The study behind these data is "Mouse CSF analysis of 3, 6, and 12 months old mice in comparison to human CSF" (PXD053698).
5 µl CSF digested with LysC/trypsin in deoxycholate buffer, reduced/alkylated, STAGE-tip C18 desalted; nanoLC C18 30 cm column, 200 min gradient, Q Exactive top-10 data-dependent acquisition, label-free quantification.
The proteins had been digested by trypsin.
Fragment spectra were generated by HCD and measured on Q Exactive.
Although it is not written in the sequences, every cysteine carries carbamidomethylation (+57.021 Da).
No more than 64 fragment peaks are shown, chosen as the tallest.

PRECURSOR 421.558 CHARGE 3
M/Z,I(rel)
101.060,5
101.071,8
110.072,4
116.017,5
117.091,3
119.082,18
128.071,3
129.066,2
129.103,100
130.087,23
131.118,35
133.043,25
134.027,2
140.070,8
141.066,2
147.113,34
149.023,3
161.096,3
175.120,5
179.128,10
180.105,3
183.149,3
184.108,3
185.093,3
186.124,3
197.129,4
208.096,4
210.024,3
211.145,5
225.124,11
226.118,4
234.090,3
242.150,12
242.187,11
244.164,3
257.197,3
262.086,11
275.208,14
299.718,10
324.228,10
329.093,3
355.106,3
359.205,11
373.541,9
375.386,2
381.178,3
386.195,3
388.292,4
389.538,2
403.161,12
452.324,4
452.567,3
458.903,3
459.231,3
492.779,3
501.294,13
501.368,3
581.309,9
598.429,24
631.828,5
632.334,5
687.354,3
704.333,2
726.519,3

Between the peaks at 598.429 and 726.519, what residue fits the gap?
The two peaks differ by 128.090; this matches lysine (K), residue mass 128.095.

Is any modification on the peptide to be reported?
Modifications to report: none.

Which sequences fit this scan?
{"TCCDKPLLKK": "high"}

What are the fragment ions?
y1-H2O+ = 129.103; y1-NH3+ = 130.087; immonium C(cam) = 133.043; y1+ = 147.113; a2+ = 234.090; y2-H2O+ = 257.197; b2+ = 262.086; y2+ = 275.208; y5++ = 299.718; int. PLL = 324.228; y3+ = 388.292; int. KPLL = 452.324; y8-NH3++ = 492.779; y8++ = 501.294; y9++ = 581.309; y5+ = 598.429; y6+ = 726.519